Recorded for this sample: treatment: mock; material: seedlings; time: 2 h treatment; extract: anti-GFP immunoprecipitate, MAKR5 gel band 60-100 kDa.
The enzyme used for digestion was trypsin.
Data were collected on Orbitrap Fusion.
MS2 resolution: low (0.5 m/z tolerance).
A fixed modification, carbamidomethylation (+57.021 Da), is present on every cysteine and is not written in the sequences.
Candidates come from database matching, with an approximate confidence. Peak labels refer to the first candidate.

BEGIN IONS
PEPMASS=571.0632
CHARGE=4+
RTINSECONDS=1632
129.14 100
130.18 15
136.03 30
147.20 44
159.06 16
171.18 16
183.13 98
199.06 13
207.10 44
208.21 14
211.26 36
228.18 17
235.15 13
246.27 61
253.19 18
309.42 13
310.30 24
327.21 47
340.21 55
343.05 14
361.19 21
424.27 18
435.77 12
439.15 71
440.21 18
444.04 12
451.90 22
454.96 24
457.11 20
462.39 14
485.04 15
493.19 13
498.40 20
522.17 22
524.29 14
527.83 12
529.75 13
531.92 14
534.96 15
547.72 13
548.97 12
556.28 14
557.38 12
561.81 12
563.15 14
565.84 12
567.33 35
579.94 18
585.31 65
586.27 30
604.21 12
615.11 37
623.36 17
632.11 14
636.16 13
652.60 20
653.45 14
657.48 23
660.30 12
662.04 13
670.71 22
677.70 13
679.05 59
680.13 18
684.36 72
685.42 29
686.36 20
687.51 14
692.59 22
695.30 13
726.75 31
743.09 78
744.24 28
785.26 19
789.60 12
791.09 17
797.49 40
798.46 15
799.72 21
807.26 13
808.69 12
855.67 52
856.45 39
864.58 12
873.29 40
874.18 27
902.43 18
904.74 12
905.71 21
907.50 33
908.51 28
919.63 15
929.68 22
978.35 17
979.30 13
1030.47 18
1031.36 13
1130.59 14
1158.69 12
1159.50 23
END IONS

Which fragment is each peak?
147.20: y1 +K, 246.27: y2 +V, 361.19: y3 +D, 498.40: y4 +H, 585.31: y5 +S, 684.36: y6 +V, 797.49: y7 +L, 726.75: y12(2+), 808.69: y13(2+) +Y, 873.29: y14(2+) +E, 929.68: y15(2+) +I, 228.18: b2 +KV, 327.21: b3 +V, 424.27: b4 +P, 615.11: b10(2+), 679.05: b11(2+) +Q, 743.09: b12(2+) +Q, 129.14: y1-18, 799.72: b13(2+) or y13-18(2+), 136.03: immonium Y, 586.27: y5 13C, 685.42: y6 13C, 798.46: y7 13C

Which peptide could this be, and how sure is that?
KVVPIEYRQDQQLVSHDVK - 99%